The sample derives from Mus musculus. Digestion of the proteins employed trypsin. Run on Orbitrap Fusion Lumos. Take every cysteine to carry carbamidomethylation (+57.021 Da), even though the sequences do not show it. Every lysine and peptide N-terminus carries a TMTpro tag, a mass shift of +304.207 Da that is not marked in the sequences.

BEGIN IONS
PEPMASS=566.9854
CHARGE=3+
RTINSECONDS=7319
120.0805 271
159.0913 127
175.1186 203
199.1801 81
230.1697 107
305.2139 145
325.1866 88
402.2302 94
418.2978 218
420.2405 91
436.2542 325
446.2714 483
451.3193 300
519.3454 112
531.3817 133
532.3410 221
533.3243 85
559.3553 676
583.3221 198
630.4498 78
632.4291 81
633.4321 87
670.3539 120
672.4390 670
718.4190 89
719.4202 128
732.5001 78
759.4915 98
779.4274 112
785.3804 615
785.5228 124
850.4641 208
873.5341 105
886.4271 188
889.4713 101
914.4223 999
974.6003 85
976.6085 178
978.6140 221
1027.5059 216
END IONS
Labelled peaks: 120.0805 is F immonium; 175.1186 is y1; 305.2139 is intact tag; 436.2542 is b1; 446.2714 is y4; 559.3553 is y5; 583.3221 is b2; 670.3539 is b3; 672.4390 is y6; 785.3804 is b4; 785.5228 is y7; 886.4271 is a5; 914.4223 is b5; 1027.5059 is b6
Best hit: MFSDEILLSLAR - 99%
Modified residues: only the fixed ones
Elemental formula: C70[13C]7H128N16[15N]2O22S
Calculated monoisotopic mass: 1697.9347 Da
Error: -0.2 ppm
Cleavages seen: 9 of 11
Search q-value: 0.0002
Protein match: Protein O-glucosyltransferase 3 (Poglut3, G5E897)
Residues: 212-223
Protein's organism: Mus musculus
Precursor neutral mass: 1697.934 Da